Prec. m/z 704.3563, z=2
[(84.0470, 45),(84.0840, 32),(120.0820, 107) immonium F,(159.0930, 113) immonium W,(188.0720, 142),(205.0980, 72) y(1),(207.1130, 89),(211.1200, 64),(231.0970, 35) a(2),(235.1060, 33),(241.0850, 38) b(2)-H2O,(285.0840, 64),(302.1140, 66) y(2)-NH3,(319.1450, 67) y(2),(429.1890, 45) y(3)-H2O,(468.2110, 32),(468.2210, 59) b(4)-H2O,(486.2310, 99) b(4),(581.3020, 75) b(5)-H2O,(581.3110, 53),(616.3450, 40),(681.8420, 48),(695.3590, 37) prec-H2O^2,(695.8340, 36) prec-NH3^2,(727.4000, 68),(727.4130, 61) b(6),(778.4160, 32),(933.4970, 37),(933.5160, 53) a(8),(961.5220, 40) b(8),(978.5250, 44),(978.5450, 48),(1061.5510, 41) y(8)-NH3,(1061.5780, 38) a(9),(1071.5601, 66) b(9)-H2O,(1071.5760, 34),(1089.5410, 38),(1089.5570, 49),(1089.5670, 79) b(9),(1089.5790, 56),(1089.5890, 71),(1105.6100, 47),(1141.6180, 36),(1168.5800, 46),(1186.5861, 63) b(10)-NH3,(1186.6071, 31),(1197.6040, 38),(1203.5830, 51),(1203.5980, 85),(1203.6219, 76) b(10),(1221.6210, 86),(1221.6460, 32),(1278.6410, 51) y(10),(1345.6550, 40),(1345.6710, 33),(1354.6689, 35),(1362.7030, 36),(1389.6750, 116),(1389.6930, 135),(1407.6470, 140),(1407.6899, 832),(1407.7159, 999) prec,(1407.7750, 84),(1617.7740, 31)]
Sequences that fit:
1. EEARLKSFQNW - 0.99
Modifications: none; Formula: C63H94N18O19; Error: +2.7 ppm; Cleavages seen: 6 of 10; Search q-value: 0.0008

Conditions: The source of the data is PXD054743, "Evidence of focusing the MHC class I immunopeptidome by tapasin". Organism(s): Homo sapiens. Non-denaturing cell lysis, MHC class I immunoaffinity purification with pan-HLA class I antibody W6/32, acid elution of peptides, fractionation into 9 peptide pools per line; DDA on a SCIEX TripleTOF 5600+. The sample: strain: LCL 721.220; material: B-lymphoblast cell line; genotype: HLA-B*44:02 with tapasin; extract: MHC class I immunoaffinity purified peptides, acid eluted; fraction: 8. The peptides went into the measurement without being digested by a protease. What were the spectra measured on? TripleTOF 5600.